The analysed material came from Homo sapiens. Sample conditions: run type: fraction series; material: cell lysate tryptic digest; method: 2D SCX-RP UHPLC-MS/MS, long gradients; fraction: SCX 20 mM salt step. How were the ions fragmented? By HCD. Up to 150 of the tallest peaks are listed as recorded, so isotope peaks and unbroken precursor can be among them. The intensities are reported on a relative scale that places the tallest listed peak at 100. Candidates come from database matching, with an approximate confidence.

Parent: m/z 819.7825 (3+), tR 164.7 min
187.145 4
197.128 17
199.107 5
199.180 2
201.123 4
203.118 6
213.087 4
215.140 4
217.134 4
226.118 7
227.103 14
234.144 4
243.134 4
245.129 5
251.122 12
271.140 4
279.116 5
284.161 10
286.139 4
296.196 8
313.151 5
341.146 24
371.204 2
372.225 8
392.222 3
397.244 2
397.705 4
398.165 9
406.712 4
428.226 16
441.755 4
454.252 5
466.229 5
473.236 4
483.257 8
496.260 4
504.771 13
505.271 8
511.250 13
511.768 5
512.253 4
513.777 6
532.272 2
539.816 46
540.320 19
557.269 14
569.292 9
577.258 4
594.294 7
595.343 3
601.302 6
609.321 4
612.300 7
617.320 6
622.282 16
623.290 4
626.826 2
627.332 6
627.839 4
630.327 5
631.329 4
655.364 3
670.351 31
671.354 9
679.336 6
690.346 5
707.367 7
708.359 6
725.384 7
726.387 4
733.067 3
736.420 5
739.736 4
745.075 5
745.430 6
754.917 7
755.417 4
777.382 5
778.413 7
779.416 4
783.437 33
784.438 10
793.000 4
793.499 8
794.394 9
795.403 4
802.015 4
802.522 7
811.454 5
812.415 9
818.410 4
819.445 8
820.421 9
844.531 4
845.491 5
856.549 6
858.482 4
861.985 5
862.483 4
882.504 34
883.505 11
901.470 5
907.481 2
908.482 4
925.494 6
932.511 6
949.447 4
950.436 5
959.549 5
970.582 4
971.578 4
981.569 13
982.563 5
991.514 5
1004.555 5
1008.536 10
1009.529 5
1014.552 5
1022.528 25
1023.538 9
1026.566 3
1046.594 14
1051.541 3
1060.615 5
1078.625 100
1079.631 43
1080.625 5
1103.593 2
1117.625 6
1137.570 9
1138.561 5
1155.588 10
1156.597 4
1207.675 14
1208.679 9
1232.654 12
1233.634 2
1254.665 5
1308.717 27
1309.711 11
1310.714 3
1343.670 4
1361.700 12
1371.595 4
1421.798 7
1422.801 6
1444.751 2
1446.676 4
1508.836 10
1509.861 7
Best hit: (pyro)-QIPENGLTLSLTEPVVILEGHSK (high)
Modifications: cyclisation to pyroglutamate on the N-terminus
Formula: C110H181N27O36
Mass error: +3.8 ppm
Share of listed intensity explained: 55%
Source protein: Coronin-1C (CORO1C, Q9ULV4)
Position in protein: 109-131
Protein's organism: Homo sapiens
Interpreted peaks:
m/z 1078.625: y10
m/z 539.816: y10++
m/z 1079.631: y10 M+1
m/z 882.504: y8
m/z 783.437: y7
m/z 670.351: y6
m/z 1308.717: y12
m/z 341.146: internal-PEN
m/z 540.320: y10++ M+1
m/z 197.128: a2
m/z 428.226: y4
m/z 622.282: b6
m/z 1207.675: y11
m/z 227.103: internal-PE
m/z 557.269: y5
m/z 981.569: y9
m/z 511.250: internal-PENGL
m/z 1361.700: b13-H2O
m/z 1232.654: b12-H2O
m/z 1309.711: y12 M+1
m/z 883.505: y8 M+1
m/z 1508.836: y14
m/z 784.438: y7 M+1
m/z 1208.679: y11 M+1
m/z 671.354: y6 M+1
m/z 398.165: internal-PENG
m/z 296.196: internal-PVV
m/z 612.300: internal-PENGLT
m/z 1421.798: y13
m/z 754.917: y14++
m/z 1422.801: y13 M+1
m/z 1080.625: y10 M+2
m/z 199.107: internal-PE-CO
m/z 982.563: y9 M+1
m/z 745.075: y21+++
m/z 861.985: y16++
m/z 1060.615: y10-H2O
m/z 811.454: y15++
m/z 862.483: y16++ M+1
m/z 755.417: y14++ M+1
m/z 234.144: y2
m/z 187.145: internal-LT-CO
m/z 201.123: internal-LS
m/z 512.253: internal-PENGL M+1
m/z 243.134: internal-LE
m/z 441.755: y8++
m/z 215.140: internal-LT
m/z 623.290: b6 M+1
m/z 1310.714: y12 M+2
m/z 392.222: y7++
m/z 371.204: y3
m/z 1103.593: b21-H2O++
m/z 1233.634: b12-NH3